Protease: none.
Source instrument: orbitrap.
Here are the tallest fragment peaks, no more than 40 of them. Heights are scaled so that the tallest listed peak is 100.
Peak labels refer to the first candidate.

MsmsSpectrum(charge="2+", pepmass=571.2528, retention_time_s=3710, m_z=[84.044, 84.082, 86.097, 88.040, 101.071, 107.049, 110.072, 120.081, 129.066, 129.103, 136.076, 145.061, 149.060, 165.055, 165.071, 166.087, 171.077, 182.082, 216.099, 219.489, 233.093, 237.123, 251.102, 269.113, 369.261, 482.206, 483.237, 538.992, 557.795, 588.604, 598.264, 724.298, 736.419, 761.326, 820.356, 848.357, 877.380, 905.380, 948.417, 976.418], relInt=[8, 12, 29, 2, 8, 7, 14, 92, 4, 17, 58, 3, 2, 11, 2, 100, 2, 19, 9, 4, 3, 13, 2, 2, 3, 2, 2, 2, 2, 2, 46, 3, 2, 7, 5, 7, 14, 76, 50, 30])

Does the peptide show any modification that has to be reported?
No.

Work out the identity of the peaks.
y1 +F (166.087); y2 +A (237.123); b3 +RYY (483.237); b4 +D (598.264); b5 +Y (761.326); b6 +S (848.357); b7 +G (905.380); b8 +A (976.418); a7 (877.380); a8 (948.417); int(GA-CO) (101.071); int(GA) (129.066); int(SG) (145.061); int(SGA) (216.099); int(YS-H2O) (233.093); int(YS) (251.102); Imm-D (88.040); Imm-F (120.081); Imm-Y (136.076)

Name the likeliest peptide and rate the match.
{"RYYDYSGAF": "99%"}

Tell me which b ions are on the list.
b3, b4, b5, b6, b7 and b8.

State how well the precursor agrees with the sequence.
Since the calculated m/z is 571.2511, the error works out to +3.0 ppm.

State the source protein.
Melanotransferrin (MELTF, P08582), residues 206 to 214.

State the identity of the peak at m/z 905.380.
The ion b7 gives the peak at m/z 905.380; it corresponds to the first 7 residues (RYYDYSG), charge 1+.